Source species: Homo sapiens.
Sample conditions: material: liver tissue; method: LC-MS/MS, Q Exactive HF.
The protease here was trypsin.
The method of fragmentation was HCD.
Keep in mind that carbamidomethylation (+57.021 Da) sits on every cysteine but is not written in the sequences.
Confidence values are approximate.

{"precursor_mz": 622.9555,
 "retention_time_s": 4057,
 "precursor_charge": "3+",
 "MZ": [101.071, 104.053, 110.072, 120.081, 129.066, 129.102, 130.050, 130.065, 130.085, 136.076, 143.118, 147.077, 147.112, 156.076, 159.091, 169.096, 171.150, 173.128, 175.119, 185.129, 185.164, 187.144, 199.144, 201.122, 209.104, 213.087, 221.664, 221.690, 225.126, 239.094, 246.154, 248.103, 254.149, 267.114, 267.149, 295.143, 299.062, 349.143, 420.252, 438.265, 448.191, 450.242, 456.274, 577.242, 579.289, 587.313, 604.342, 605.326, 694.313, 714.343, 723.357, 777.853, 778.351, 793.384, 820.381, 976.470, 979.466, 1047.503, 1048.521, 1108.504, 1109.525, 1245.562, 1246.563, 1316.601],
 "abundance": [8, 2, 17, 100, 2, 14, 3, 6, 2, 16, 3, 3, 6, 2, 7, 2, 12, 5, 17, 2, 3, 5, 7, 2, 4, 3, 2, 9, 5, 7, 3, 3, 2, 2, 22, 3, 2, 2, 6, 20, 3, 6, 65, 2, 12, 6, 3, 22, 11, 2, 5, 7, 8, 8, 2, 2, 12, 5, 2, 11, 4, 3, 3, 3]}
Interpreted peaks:
ion	m/z
y1	175.119
y2	246.154
y4	450.242
y5	579.289
y6	694.313
y7	793.384
y8	979.466
y9	1108.504
y10	1245.562
y11	1316.601
b2	295.143
y13-H2O²⁺	777.853
y13-NH3²⁺	778.351
a2	267.149
int AH	209.104
Q immonium	101.071
H immonium	110.072
F immonium	120.081
W immonium	159.091
y10 iso1	1246.563
Rank 1: FFQQAHEWVDEGFAR
Confidence: secure
PTMs: none
Calculated monoisotopic mass: 1865.8485 Da
Precursor mass error: -2.1 ppm
Bonds covered: 11 of 14
Source protein: Rho guanine nucleotide exchange factor 40 (ARHGEF40, Q8TER5)
Species: Homo sapiens
Neutral mass: 1865.845 Da